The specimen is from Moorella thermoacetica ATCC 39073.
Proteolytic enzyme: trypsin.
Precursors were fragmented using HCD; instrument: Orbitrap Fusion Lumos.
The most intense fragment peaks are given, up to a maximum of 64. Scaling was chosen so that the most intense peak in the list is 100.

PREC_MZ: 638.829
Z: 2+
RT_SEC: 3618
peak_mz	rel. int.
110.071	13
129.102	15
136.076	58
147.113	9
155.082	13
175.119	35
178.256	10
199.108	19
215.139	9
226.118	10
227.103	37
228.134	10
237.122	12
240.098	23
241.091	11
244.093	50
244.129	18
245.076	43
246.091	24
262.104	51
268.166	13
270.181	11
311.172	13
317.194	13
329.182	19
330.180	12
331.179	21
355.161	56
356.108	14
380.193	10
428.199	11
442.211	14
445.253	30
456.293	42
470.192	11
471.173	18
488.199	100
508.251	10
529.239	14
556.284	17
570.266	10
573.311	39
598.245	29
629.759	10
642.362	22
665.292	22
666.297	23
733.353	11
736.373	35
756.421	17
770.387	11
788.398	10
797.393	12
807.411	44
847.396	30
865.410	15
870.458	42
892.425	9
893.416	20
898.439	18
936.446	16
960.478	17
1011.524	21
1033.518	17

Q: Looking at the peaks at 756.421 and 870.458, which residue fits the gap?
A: Observed difference: 114.037. Matching residue: asparagine (N). Residue mass: 114.043.

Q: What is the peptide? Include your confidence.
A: AATYNNWPALR
ID confidence: 99%

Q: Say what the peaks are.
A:
y1 175.119
y4 456.293
y5 642.362
y6 756.421
y7 870.458
y8 1033.518
b3 244.129
b3-H2O 226.118
imm Y 136.076
Likely also present: EEIEHLNLEAYQQAAR [z=3] - y3 317.194, y4 445.253, y5 573.311, y6 736.373, y7 807.411, b7 865.410